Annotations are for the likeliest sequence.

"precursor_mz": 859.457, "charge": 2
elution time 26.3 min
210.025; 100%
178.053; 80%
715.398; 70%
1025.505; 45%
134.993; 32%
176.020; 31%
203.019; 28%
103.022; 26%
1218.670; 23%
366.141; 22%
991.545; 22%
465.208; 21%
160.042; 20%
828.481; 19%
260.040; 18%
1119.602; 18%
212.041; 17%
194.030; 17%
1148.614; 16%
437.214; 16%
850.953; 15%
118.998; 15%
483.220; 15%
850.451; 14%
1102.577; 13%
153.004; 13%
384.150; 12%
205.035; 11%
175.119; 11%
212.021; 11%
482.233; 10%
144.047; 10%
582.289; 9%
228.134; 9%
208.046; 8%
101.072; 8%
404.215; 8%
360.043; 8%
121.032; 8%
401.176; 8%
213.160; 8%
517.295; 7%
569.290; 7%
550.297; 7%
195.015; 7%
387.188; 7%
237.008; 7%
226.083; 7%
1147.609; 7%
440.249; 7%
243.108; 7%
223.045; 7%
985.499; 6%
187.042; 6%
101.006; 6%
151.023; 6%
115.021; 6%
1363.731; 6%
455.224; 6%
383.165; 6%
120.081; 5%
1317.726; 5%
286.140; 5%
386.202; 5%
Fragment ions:
404.215 → y3 +QEK
517.295 → y4 +L
715.398 → y6 +PT
828.481 → y7 +L
991.545 → y8 +Y
1119.602 → y9 +Q
1218.670 → y10 +V
1317.726 → y11 +V
243.108 → b2 +QN
401.176 → b4 +GT
386.202 → y3-H2O
387.188 → y3-NH3
1102.577 → y9-NH3
226.083 → b2-NH3
383.165 → b4-H2O
384.150 → b4-NH3
482.233 → b5-H2O
483.220 → b5-NH3
582.289 → b6-NH3
985.499 → b9-H2O
101.072 → a1
850.451 → precursor-H2O++
850.953 → precursor-NH3++
440.249 → internal-PTLQ
569.290 → internal-PTLQE
Candidate peptides:
  QNGTVVQYLPTLQEK, high, 99%
PTMs: none; Chemical formula: C76H124N20O25; Backbone bonds with an ion: 9 of 14; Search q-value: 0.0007; Source protein: Nuclear pore complex protein Nup214 (NUP214, P35658); Protein's organism: Homo sapiens; Neutral mass: 1716.899 Da; Stretches of unproven order: Q1-N2, G3-T4, P10-T11, Q13-K15

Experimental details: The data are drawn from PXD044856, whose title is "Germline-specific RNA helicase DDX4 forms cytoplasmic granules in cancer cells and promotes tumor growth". The sample is from Homo sapiens. The proteins were cleaved with trypsin. Which instrument and fragmentation? LTQ Orbitrap Elite and HCD.